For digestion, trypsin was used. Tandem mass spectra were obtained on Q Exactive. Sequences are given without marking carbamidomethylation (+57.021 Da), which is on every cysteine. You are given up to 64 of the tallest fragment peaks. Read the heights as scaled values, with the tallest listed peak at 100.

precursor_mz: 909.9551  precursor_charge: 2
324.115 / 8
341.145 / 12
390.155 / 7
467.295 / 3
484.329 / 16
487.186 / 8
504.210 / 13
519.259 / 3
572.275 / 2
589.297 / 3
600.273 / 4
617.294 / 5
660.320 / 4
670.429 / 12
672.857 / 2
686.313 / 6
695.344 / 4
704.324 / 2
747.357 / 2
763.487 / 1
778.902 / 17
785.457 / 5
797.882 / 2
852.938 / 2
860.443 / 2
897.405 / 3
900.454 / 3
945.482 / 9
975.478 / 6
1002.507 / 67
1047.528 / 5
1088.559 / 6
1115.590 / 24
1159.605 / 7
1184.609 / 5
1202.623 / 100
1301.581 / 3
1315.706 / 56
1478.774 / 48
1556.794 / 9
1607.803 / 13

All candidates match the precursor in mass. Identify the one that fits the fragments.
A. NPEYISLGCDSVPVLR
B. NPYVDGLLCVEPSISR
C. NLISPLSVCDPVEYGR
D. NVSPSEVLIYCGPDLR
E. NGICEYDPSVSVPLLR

Answer: A
Matched b and y ion counts: 15 for A, 2 for B, 1 for C, 1 for D and 1 for E.

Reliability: confident, 99%
Ion assignments:
324.115,b3-NH3
341.145,b3
467.295,y4-NH3
484.329,y4
487.186,b4-NH3
504.210,b4
589.297,a5
600.273,b5-NH3
617.294,b5
670.429,y6
686.313,b6-H2O
704.324,b6
785.457,y7
852.938,y15^2+
945.482,y8
1002.507,y9
1115.590,y10
1184.609,y11-H2O
1202.623,y11
1315.706,y12
1478.774,y13
1607.803,y14